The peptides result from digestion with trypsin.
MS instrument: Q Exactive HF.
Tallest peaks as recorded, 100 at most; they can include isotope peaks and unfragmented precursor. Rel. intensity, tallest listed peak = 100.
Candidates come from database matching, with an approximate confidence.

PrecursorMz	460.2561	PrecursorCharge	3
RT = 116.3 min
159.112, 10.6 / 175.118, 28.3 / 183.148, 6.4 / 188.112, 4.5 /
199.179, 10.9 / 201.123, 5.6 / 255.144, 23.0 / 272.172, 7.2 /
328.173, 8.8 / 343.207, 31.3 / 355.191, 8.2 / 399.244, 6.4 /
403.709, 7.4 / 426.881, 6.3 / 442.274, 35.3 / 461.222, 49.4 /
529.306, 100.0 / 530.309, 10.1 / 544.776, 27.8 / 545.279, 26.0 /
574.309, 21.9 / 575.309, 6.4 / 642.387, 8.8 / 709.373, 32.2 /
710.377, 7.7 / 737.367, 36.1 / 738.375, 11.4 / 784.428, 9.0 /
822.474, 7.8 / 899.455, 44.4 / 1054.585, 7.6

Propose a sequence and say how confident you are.
GNRVFYLSVAPR (high, 99%)

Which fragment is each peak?
175.118,y1
201.123,int. LS
255.144,y2-17
272.172,y2
328.173,b3
343.207,y3
442.274,y4
529.306,y5
530.309,y5 iso1
574.309,b5
575.309,b5 iso1
642.387,y6
709.373,a6
710.377,a6 iso1
737.367,b6
738.375,b6 iso1

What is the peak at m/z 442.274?
The ion y4 gives the peak at m/z 442.274; it corresponds to the last 4 residues (VAPR), charge 1+.

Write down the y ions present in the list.
y1, y2, y3, y4, y5 and y6.

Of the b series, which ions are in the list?
b3, b5 and b6.